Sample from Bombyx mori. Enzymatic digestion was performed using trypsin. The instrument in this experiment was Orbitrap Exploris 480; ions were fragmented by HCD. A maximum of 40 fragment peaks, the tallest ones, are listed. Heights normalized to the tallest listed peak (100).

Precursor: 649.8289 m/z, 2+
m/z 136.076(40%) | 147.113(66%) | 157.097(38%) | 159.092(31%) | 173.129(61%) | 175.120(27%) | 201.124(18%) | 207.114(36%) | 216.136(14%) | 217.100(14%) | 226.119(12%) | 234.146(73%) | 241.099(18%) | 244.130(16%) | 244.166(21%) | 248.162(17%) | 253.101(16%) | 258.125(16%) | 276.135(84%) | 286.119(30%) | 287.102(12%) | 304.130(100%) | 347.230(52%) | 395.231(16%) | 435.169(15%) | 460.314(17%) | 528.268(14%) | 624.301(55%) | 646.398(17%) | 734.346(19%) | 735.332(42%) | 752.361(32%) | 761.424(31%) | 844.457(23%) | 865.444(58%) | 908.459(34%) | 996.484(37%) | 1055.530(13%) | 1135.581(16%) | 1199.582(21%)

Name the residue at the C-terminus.
The residue is lysine (K).

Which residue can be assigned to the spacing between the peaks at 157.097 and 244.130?
The step is 87.033; serine (S) has residue mass 87.032 and matches it.

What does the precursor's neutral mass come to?
Computed: 1297.643 Da. Method: (m/z − 1.00728) × 2.

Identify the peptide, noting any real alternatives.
{"VGSFM[Oxidation]DWILSK": "confident, 99%"}

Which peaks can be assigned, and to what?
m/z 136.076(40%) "?" | 147.113(66%) "y1" | 157.097(38%) "b2" | 159.092(31%) "imm(W)" | 173.129(61%) "?" | 175.120(27%) "?" | 201.124(18%) "?" | 207.114(36%) "?" | 216.136(14%) "a3" | 217.100(14%) "?" | 226.119(12%) "b3-H2O" | 234.146(73%) "y2" | 241.099(18%) "?" | 244.130(16%) "b3" | 244.166(21%) "?" | 248.162(17%) "?" | 253.101(16%) "?" | 258.125(16%) "?" | 276.135(84%) "?" | 286.119(30%) "?" | 287.102(12%) "?" | 304.130(100%) "?" | 347.230(52%) "y3" | 395.231(16%) "?" | 435.169(15%) "?" | 460.314(17%) "y4" | 528.268(14%) "y8++" | 624.301(55%) "?" | 646.398(17%) "y5" | 734.346(19%) "?" | 735.332(42%) "?" | 752.361(32%) "?" | 761.424(31%) "y6" | 844.457(23%) "y7-CH4SO" | 865.444(58%) "?" | 908.459(34%) "y7" | 996.484(37%) "?" | 1055.530(13%) "y8" | 1135.581(16%) "y10-CH4SO" | 1199.582(21%) "y10"

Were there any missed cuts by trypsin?
No, none.

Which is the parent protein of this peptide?
CLIP domain-containing serine protease HP8 (Q2VG86), residues 356 to 366 (shared; other genes: 1).